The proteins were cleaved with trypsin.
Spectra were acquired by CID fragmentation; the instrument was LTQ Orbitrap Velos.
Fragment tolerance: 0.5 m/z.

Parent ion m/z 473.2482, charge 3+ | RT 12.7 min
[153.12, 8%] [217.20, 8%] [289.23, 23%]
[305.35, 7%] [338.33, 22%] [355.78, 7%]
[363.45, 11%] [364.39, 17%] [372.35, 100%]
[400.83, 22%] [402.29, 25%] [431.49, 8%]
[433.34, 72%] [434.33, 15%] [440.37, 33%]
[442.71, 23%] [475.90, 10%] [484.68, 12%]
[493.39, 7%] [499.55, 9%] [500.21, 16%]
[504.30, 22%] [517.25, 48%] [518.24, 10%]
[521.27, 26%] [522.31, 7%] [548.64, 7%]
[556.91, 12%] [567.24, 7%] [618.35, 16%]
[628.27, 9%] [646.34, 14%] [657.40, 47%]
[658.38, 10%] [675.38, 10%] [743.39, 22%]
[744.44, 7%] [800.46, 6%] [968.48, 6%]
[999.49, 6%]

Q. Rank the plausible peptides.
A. [iTRAQ8plex]-QANGPEDLNR
Match confidence: very strong, 99%

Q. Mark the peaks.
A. 217.20: b1 2+ | 289.23: y2 | 338.33: b4 2+ | 363.45: y6-H2O 2+ | 372.35: y6 2+ | 400.83: y7 2+ | 402.29: y3 | 433.34: b1 | 434.33: b1 13C | 442.71: b6-H2O 2+ or b6-NH3 2+ | 493.39: y9 2+ | 504.30: b2 | 517.25: y4 | 518.24: y4 13C | 618.35: b3 | 646.34: y5 | 657.40: b4-H2O | 675.38: b4 | 743.39: y6 | 744.44: y6 13C | 800.46: y7 | 968.48: y9-NH3 | 999.49: b7-NH3

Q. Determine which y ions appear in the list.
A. y2, y3, y4, y5, y6, y7 and y9.

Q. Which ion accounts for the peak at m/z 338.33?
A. The ion observed at m/z 338.33 is b4 2+. It represents the first 4 residues (QANG), charge 2+.